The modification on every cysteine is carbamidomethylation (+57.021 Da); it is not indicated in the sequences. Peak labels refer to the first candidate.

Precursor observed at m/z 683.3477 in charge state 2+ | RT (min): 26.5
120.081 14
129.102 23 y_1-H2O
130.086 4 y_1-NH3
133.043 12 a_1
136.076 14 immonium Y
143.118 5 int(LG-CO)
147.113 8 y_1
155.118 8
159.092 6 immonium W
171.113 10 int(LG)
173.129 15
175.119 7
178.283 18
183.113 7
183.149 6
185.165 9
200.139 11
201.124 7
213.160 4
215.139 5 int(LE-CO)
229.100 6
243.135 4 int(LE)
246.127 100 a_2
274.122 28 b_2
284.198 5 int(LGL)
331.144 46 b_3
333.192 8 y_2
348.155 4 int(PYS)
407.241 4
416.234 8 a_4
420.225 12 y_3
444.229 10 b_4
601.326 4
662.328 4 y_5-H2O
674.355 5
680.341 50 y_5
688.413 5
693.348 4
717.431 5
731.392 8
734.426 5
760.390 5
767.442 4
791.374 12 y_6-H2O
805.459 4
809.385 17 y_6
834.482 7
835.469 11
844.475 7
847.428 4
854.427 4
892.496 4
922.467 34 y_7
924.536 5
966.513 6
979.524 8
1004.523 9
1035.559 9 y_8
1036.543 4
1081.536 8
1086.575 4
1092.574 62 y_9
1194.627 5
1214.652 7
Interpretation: CLGLLEPYSWK
P(correct): 99%
Molecular formula: C64H96N14O17S; Monoisotopic mass: 1364.6799 Da; Mass error: +0.7 ppm; Bond coverage: 8 of 10; Protein: RING finger protein 17 (Rnf17, Q99MV7); Residues: 1238-1248; Measured neutral mass: 1364.681 Da

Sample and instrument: The sample was prepared from Mus musculus. The sample: material: chromatoid body from testis; genotype: control (Smg6 floxed, Ngn3-Cre negative); extract: DDX4 immunoprecipitation (chromatoid body isolation). The digesting enzyme was trypsin. Mass spectrometer: LTQ Orbitrap Elite. Fragmentation method: HCD.